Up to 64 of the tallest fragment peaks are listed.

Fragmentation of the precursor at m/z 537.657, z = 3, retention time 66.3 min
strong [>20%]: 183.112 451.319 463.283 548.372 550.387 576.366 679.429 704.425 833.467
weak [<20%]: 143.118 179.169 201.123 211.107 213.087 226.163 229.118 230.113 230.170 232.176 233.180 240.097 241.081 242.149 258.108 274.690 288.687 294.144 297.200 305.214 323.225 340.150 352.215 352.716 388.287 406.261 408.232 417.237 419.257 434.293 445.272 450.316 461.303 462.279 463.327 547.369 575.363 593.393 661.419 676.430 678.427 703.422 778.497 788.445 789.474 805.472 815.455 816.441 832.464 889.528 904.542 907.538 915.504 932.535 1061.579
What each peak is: 451.319 = y1 | 226.163 = y1++ | 550.387 = y2 | 679.429 = y3 | 778.497 = y4 | 907.538 = y5 | 406.261 = b1 | 463.283 = b2 | 576.366 = b3 | 704.425 = b4 | 833.467 = b5 | 932.535 = b6 | 1061.579 = b7 | 434.293 = y1-NH3 | 661.419 = y3-H2O | 889.528 = y5-H2O | 445.272 = b2-H2O | 815.455 = b5-H2O | 816.441 = b5-NH3 | 915.504 = b6-NH3 | 548.372 = a3 | 676.430 = a4 | 805.472 = a5 | 904.542 = a6 | 201.123 = EV-CO internal | 211.107 = EV-H2O internal | 229.118 = EV internal | 230.113 = QE-CO internal | 240.097 = QE-H2O internal | 242.149 = LQ internal | 258.108 = QE internal | 305.214 = intact tag
Shortlist:
1. [+304.2071]-TGLQEVEVK[+304.2071] [99%]
PTMs: a TMTpro tag on the N-terminus and a TMTpro tag on K9
Calculated mass: 1609.9536 Da
Matched intensity: 81%
Backbone bonds with an ion: 8 of 8
Organism: Homo sapiens
Observed mass: 1609.949 Da

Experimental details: The sample is from Homo sapiens. Protease used: trypsin. Precursors were fragmented using HCD; instrument: Orbitrap Exploris 480.